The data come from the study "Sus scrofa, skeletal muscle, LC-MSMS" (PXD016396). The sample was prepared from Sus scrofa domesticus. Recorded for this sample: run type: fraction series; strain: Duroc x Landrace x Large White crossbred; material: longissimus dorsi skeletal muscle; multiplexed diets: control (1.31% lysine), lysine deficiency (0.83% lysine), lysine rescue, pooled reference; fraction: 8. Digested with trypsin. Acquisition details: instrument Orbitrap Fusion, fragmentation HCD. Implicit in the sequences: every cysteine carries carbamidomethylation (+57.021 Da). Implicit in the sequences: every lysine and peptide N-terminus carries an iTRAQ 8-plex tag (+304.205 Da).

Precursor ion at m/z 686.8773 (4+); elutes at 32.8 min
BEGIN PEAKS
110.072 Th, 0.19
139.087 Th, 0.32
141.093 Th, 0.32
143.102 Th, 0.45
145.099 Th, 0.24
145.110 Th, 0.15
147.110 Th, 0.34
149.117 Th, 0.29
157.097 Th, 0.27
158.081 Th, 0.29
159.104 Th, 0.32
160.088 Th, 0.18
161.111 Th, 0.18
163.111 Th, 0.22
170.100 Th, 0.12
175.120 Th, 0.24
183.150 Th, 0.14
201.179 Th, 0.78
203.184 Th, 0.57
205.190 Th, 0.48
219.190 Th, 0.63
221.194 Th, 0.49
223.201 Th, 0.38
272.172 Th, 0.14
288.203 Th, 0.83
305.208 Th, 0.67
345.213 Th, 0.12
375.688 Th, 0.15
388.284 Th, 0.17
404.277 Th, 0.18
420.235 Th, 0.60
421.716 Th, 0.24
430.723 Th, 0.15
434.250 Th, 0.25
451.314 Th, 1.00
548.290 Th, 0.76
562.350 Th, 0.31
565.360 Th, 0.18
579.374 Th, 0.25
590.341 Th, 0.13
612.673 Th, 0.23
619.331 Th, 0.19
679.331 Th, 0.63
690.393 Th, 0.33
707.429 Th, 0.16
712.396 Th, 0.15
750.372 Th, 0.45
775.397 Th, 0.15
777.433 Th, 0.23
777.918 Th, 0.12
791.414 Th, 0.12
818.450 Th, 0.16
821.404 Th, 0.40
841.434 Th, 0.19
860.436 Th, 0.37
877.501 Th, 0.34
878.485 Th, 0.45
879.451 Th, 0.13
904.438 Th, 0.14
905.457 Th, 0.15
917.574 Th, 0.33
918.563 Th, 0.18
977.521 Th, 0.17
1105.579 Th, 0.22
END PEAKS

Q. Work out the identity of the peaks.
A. 451.31 -> y_1 +K, 579.37 -> y_2 +Q, 707.43 -> y_3 +Q, 420.24 -> b_1 +D, 548.29 -> b_2 +Q, 679.33 -> b_3 +M, 750.37 -> b_4 +A, 821.40 -> b_5 +A, 562.35 -> y_2-NH3, 904.44 -> b_6-H2O, 905.46 -> b_11-H2O++, 777.43 -> internal QDKT, 305.21 -> whole tag

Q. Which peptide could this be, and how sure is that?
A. DQMAATEQDKTPLQQK (confident, 99%)

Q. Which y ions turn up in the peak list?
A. y1, y2 and y3.